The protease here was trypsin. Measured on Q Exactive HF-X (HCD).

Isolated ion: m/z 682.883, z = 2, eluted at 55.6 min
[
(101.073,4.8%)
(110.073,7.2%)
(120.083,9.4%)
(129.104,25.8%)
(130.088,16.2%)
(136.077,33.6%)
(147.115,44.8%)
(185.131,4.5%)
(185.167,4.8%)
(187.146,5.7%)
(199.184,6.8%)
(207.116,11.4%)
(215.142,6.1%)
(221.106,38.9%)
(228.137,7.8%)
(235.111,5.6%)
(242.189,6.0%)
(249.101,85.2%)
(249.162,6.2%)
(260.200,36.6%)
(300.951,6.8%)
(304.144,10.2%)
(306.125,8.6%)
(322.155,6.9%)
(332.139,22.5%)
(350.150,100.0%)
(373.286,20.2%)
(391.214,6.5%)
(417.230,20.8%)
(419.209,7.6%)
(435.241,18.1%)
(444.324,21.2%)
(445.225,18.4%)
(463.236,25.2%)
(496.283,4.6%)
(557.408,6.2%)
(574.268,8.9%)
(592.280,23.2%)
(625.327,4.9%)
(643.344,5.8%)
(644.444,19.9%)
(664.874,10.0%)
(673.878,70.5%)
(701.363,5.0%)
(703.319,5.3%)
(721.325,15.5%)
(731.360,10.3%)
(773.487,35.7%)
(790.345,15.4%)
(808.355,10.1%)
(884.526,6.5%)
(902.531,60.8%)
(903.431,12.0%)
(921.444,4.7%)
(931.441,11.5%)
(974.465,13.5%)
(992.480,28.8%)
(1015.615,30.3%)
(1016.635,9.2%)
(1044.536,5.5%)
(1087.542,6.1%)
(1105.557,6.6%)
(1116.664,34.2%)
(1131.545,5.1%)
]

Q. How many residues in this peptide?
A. It has 12 residues.

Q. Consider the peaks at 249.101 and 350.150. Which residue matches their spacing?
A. The peaks are 101.049 apart, matching threonine (T) with residue mass 101.048.

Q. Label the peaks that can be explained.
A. 147.115 is y1 +K; 260.200 is y2 +L; 373.286 is y3 +L; 444.324 is y4 +A; 557.408 is y5 +I; 644.444 is y6 +S; 773.487 is y7 +E; 902.531 is y8 +E; 1015.615 is y9 +L; 1116.664 is y10 +T; 249.101 is b2 +[Gln->pyro-Glu]-QH; 350.150 is b3 +T; 463.236 is b4 +L; 592.280 is b5 +E; 721.325 is b6 +E; 808.355 is b7 +S; 921.444 is b8 +I; 992.480 is b9 +A; 1105.557 is b10 +L; 129.104 is y1-H2O; 130.088 is y1-NH3; 242.189 is y2-H2O; 884.526 is y8-H2O; 332.139 is b3-H2O; 445.225 is b4-H2O; 574.268 is b5-H2O; 703.319 is b6-H2O; 790.345 is b7-H2O; 903.431 is b8-H2O; 974.465 is b9-H2O; 221.106 is a2; 322.155 is a3; 435.241 is a4; 673.878 is precursor-H2O^2+; 185.131 is int. IA; 187.146 is int. TL-CO; 215.142 is int. TL; 101.073 is immonium Q; 110.073 is immonium H

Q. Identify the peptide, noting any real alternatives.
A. [Gln->pyro-Glu]-QHTLEESIALLK [confident]

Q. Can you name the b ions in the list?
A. b2, b3, b4, b5, b6, b7, b8, b9 and b10.

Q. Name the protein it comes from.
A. tRNA-dihydrouridine synthase (KIJ07_06425, A0ABS7V3Z0, Leuconostoc gelidum), residues 266 to 277; number of other genes with the same peptide: 2.

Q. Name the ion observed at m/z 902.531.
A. m/z 902.531 = y8; the last 8 residues (EESIALLK), charge 1+.

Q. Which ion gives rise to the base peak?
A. The peak at m/z 350.150 belongs to b3, i.e. the first 3 residues (QHT), charge 1+.